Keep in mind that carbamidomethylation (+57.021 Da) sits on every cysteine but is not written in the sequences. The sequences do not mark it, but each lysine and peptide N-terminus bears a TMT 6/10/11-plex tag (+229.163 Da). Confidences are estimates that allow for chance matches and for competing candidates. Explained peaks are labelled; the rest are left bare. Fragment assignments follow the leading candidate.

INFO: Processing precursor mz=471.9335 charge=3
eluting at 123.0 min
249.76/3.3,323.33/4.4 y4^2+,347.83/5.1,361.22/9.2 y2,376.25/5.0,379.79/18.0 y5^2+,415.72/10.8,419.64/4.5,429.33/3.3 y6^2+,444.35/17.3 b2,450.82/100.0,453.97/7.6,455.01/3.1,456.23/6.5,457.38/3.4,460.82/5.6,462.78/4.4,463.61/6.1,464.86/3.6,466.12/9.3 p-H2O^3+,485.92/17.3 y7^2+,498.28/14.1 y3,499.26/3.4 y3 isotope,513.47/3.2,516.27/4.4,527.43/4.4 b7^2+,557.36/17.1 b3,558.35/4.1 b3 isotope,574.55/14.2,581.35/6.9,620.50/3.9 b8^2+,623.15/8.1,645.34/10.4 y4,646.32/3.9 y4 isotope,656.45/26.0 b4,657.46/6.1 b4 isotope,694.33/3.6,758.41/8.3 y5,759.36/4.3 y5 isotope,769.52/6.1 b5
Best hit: VDLVLM[Oxidation]HWR (0.99)
Elemental formula: C62[13C]4H105N16[15N]O15S
Explained intensity: 48%
Bond coverage: 7 of 8
Protein: DnaJ homolog subfamily C member 13 (DNAJC13, O75165)
Position in protein: 719-727
Organism: Homo sapiens
Measured neutral mass: 1412.779 Da
Stretches of unproven order: V1-D2

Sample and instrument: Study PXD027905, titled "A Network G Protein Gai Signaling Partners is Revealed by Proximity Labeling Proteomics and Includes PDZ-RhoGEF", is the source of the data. Taxon: Homo sapiens. Cleavage enzyme: trypsin. The instrument was Orbitrap Fusion, and the fragmentation method was CID. Fragment masses are of low resolution, good to about 0.5 m/z.